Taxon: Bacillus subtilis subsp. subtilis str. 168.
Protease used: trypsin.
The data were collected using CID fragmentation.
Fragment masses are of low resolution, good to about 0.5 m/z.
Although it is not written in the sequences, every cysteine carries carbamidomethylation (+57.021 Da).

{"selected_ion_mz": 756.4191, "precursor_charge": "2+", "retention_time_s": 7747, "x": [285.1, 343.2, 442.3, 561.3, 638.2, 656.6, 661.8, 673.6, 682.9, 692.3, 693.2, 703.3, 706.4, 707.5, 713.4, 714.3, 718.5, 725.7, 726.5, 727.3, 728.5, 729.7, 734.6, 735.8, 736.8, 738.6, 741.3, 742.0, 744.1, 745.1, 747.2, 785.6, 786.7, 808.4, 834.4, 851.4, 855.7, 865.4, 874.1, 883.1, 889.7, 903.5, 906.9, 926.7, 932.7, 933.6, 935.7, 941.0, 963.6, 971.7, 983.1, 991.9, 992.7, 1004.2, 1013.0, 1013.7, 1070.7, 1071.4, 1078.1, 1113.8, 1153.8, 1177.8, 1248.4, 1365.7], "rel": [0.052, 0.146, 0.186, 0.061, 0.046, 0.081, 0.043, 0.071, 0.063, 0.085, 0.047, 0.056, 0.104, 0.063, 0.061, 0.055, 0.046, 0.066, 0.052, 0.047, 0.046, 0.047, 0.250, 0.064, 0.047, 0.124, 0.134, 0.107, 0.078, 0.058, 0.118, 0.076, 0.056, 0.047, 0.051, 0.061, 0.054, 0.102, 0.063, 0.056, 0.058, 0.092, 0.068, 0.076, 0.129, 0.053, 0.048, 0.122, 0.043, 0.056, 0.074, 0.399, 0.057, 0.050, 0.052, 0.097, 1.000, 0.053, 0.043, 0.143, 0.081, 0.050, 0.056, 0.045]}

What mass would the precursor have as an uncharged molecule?
Computed: 1510.824 Da. Method: (m/z − 1.00728) × 2.

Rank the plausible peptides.
(+43.01)-GELVPDEVTIGIVK
Confidence: 85%
Competing matches: none

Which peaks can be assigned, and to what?
1070.7 [y10+] | 706.4 [y13++ +ELV] | 343.2 [b3+ +(+43.01)-GEL] | 442.3 [b4+ +V] | 1153.8 [b11+] | 1365.7 [b13+ +IV]

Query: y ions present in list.
y10 and y13.

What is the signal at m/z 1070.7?
It is y10+ at m/z 1070.7: the last 10 residues (PDEVTIGIVK), charge 1+.

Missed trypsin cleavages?
Count: 0.

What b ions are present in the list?
b3, b4, b11 and b13.